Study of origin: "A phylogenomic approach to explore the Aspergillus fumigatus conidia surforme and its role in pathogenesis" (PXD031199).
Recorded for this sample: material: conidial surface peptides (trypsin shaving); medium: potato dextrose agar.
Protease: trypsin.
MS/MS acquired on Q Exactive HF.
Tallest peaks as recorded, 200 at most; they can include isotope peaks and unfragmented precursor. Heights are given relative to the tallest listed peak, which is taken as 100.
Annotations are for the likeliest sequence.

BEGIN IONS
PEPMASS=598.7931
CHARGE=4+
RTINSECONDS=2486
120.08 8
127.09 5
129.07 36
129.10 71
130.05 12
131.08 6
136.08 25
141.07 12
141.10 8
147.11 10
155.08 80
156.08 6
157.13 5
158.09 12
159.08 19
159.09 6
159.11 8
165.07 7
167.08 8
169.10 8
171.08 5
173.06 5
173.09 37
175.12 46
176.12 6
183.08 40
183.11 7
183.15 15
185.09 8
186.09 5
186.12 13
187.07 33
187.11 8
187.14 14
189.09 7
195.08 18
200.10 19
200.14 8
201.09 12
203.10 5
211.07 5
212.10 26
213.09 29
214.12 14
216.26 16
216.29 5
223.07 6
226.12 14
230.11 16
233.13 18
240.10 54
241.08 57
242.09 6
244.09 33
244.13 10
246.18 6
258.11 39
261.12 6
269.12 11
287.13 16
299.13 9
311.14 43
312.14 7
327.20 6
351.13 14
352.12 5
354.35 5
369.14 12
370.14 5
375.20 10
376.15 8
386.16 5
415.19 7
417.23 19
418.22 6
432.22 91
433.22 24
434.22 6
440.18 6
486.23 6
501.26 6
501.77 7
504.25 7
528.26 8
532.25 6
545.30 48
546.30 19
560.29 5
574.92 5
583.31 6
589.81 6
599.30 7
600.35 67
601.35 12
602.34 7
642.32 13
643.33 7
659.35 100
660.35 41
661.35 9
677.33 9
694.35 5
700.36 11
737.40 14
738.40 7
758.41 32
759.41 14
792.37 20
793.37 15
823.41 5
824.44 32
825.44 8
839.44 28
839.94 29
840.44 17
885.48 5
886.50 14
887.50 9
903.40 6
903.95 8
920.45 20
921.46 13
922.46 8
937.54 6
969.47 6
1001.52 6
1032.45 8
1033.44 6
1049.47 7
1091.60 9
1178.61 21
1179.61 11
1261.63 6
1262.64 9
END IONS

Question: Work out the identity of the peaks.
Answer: 136.08 -> immonium Y; 158.09 -> y1-NH3; 173.09 -> a2; 175.12 -> y1; 176.12 -> y1 M+1; 183.08 -> b2-H2O; 201.09 -> b2; 240.10 -> int. GAE-H2O; 258.11 -> int. GAE; 287.13 -> y2-NH3; 311.14 -> b3-H2O; 312.14 -> b3-H2O M+1; 327.20 -> int. VNI; 375.20 -> y3; 376.15 -> int. PYD; 386.16 -> int. QEQ; 415.19 -> y4-NH3; 417.23 -> int. PYR; 432.22 -> y4; 433.22 -> y4 M+1; 434.22 -> y4 M+2; 440.18 -> b4-H2O; 504.25 -> int. PYDK; 532.25 -> int. RPYD; 545.30 -> y5; 546.30 -> y5 M+1; 642.32 -> y6-NH3; 643.33 -> y6-NH3 M+1; 659.35 -> y6; 660.35 -> y6 M+1; 661.35 -> y6 M+2; 700.36 -> y12-H2O++; 758.41 -> y7; 759.41 -> y7 M+1; 792.37 -> int. PYRPYD; 793.37 -> int. PYRPYD M+1; 839.44 -> y14++; 839.94 -> y14++ M+1; 840.44 -> y14++ M+2; 886.50 -> y8; 887.50 -> y8 M+1; 903.95 -> y15++; 1001.52 -> y9; 1261.63 -> y11

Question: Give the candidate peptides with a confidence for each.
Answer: EAQEQEPYRPYDKVNIGAER, 0.99

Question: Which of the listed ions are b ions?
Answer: b2.

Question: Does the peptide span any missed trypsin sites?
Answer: Cleavage did not occur after K13; the total is 1.

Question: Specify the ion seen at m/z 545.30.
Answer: At m/z 545.30: y5, corresponding to the last 5 residues (IGAER), charge 1+.